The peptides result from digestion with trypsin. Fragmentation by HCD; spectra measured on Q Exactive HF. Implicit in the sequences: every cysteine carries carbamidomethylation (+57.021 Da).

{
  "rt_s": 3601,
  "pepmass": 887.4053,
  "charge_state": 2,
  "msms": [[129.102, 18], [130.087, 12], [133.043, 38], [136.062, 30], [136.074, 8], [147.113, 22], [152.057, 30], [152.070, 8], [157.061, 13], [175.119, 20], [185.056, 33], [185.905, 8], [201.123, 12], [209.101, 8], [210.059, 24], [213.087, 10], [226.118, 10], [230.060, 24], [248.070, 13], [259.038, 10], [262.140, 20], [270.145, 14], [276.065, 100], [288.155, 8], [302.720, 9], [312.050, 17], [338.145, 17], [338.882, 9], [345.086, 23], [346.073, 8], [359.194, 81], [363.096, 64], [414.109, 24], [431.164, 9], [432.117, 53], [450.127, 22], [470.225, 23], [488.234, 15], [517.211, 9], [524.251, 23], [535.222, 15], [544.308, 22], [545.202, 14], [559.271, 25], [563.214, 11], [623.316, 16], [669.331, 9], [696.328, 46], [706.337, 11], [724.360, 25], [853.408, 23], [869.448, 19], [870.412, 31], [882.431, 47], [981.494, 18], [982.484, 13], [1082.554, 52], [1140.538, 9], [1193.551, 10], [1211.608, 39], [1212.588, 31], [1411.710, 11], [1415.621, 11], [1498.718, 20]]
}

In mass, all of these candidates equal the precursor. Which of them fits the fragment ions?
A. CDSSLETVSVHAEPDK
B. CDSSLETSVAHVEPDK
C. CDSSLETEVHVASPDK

Option A. The number of matched b and y ions is 17 for A, 15 for B and 13 for C.

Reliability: 99%
Ion assignments:
276.07 b2
359.19 y3
363.10 b3
432.12 b4-H2O
1082.55 y10
882.43 y8
696.33 y6
1211.61 y11
133.04 a1
559.27 y5
470.23 y4-H2O
345.09 b3-H2O
147.11 y1
450.13 b4
262.14 y2
1498.72 y14
981.49 y9
129.10 y1-H2O
338.15 int HAE
488.23 y4
545.20 b5-H2O
270.15 int SSL-H2O
248.07 a2
130.09 y1-NH3
201.12 int SL
563.21 b5
1411.71 y13
1415.62 b13
213.09 int PD
209.10 int HA
288.16 int SSL